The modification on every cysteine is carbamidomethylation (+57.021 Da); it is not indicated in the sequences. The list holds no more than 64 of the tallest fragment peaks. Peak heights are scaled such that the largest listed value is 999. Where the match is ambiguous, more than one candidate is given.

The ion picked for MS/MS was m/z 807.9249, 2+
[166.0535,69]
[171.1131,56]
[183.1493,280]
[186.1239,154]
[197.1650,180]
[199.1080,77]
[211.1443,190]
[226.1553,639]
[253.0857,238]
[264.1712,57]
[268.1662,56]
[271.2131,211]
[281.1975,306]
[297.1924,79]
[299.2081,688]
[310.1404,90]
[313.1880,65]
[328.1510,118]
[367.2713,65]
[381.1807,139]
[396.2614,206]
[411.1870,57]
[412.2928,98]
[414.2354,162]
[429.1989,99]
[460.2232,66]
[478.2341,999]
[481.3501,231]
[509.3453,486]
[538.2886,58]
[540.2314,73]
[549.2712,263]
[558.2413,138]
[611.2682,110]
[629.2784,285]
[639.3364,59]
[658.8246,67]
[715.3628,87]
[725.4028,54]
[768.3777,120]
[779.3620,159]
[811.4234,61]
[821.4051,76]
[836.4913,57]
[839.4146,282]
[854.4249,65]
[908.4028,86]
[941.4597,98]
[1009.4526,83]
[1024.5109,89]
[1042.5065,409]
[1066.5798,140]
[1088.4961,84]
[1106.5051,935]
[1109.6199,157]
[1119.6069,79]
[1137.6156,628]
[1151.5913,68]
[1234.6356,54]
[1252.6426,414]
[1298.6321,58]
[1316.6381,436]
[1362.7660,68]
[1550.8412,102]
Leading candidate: KGIPLPTETEAPKSM(ox)
Probability correct: 0.98
Modifications: oxidation on M15
Theoretical neutral mass: 1613.8335 Da
Precursor error: +1.1 ppm
Explained intensity: 86%
Bonds covered: 12 of 14
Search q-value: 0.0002
Protein match: ATP synthase F(0) complex subunit B1, mitochondrial (asb-1, Q20053)
Residues: 47-61
Observed mass: 1613.835 Da
Cleavage: one end was not made by the enzyme
Order not fixed by the main ion series: K1-G2, T9-E10
Ions assigned:
m/z 166.0535: y1
m/z 171.1131: GI internal
m/z 183.1493: IP-CO internal
m/z 186.1239: b2
m/z 199.1080: PT internal
m/z 211.1443: IP internal
m/z 226.1553: PK internal
m/z 253.0857: y2
m/z 268.1662: GIP internal
m/z 271.2131: a3
m/z 281.1975: b3-H2O
m/z 297.1924: APK internal
m/z 299.2081: b3
m/z 310.1404: PTE-H2O internal
m/z 313.1880: PKS internal
m/z 328.1510: PTE internal
m/z 381.1807: y3
m/z 396.2614: b4
m/z 414.2354: y4-CH4SO
m/z 429.1989: PTET internal
m/z 460.2232: y4-H2O
m/z 478.2341: y4
m/z 481.3501: a5
m/z 509.3453: b5
m/z 538.2886: PLPTE internal
m/z 549.2712: y5
m/z 558.2413: PTETE internal
m/z 629.2784: PTETEA internal
m/z 639.3364: PLPTET internal
m/z 658.8246: y12++
m/z 715.3628: y13++
m/z 725.4028: b14++
m/z 779.3620: y7
m/z 836.4913: b8
m/z 908.4028: y8
m/z 1009.4526: y9
m/z 1042.5065: y10-CH4SO
m/z 1066.5798: b10
m/z 1088.4961: y10-H2O
m/z 1106.5051: y10
m/z 1109.6199: a11
m/z 1119.6069: b11-H2O
m/z 1137.6156: b11
m/z 1252.6426: y12-CH4SO
m/z 1298.6321: y12-H2O
m/z 1316.6381: y12
m/z 1362.7660: b13

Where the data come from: Sampled organism(s): Caenorhabditis elegans. The sample: strain: syp-4::ha(ie29); gfp::cosa-1(meIs8); genotype: HA-tagged SYP-4, GFP-tagged COSA-1; material: meiotic nuclei from germline; time: young adult (48 hours after L1); medium: peptone-enriched nematode growth medium with E. coli OP50; treatment: bait: anti-HA antibody (SYP-4::HA); extract: anti-HA immunoprecipitation, in-gel digestion. Protease: chymotrypsin.